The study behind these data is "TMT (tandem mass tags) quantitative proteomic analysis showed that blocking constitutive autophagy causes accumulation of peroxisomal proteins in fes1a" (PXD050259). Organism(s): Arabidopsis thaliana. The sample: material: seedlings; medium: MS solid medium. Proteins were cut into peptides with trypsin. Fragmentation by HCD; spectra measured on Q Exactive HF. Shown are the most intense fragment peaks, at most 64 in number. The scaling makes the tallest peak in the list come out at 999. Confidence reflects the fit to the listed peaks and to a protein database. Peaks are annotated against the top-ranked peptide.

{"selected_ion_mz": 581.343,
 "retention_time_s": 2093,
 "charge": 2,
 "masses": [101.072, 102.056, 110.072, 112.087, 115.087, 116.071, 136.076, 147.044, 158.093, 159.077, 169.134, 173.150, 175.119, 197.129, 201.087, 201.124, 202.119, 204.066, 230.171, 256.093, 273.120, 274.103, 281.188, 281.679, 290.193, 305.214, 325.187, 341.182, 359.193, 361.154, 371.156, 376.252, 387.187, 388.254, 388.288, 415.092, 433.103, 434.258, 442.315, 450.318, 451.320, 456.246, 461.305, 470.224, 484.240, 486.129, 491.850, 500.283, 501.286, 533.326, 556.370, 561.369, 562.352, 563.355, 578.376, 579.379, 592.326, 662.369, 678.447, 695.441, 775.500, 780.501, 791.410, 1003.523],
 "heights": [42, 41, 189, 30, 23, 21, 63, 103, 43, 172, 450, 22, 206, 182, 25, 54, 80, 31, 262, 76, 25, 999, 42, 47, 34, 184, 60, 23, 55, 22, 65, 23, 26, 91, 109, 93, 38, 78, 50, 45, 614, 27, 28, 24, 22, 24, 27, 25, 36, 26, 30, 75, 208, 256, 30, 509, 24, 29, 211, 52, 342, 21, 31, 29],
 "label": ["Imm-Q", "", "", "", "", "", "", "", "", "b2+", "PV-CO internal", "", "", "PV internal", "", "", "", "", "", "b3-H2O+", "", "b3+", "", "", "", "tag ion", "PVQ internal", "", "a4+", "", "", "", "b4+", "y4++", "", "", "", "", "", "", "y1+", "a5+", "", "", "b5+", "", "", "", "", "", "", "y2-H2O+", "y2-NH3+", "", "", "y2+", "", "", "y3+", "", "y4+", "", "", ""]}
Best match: TGDLPVQK[TMTpro] [0.99]
Modifications: a TMTpro tag on K8
Formula: C45[13C]7H89N11[15N]2O16
Calculated monoisotopic mass: 1160.6726 Da
Order not fixed by the main ion series: T1-G2